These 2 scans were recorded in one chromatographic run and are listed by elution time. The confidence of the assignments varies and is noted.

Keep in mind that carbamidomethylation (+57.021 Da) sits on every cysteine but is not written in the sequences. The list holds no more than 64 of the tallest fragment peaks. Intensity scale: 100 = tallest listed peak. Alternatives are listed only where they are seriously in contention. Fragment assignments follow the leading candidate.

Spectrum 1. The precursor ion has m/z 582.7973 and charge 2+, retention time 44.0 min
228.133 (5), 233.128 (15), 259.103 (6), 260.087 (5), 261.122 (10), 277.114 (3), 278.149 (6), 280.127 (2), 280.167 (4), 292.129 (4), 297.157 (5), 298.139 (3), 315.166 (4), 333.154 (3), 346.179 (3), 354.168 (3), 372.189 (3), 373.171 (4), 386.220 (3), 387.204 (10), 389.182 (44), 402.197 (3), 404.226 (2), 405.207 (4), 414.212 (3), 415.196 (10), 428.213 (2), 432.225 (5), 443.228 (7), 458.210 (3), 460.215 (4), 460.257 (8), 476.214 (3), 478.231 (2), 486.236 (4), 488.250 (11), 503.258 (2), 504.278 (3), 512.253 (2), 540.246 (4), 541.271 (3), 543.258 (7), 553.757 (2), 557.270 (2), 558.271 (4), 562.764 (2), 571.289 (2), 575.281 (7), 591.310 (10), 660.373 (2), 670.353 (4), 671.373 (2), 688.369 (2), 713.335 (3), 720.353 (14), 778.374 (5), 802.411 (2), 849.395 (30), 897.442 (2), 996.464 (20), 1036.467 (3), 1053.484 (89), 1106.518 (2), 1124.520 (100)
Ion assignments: nothing assigned
Candidates, best first: none found

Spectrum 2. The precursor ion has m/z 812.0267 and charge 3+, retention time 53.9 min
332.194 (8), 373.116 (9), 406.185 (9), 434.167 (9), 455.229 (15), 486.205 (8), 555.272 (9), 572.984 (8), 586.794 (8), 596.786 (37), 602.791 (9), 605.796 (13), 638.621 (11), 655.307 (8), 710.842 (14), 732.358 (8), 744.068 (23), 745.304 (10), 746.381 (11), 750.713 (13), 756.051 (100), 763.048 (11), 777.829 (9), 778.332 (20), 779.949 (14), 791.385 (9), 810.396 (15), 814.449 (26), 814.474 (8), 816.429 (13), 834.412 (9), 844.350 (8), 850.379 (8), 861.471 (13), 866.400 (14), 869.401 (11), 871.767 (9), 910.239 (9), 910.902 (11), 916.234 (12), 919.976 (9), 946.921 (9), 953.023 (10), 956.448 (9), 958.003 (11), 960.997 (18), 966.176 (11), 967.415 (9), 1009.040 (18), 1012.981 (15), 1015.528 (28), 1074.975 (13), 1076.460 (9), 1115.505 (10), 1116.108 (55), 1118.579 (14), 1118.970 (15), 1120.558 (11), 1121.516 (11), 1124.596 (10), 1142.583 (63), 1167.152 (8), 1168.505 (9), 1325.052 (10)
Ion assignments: nothing assigned
Candidates, best first: not identified

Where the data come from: Derived from Arabidopsis thaliana. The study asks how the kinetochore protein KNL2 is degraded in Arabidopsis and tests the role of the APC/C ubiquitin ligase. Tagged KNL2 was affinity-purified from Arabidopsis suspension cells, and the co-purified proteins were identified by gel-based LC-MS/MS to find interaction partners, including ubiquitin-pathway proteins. Conditions of this sample: extract: IgG bead affinity purification, in-gel tryptic digest. Proteins were digested with trypsin. Data were collected on maXis.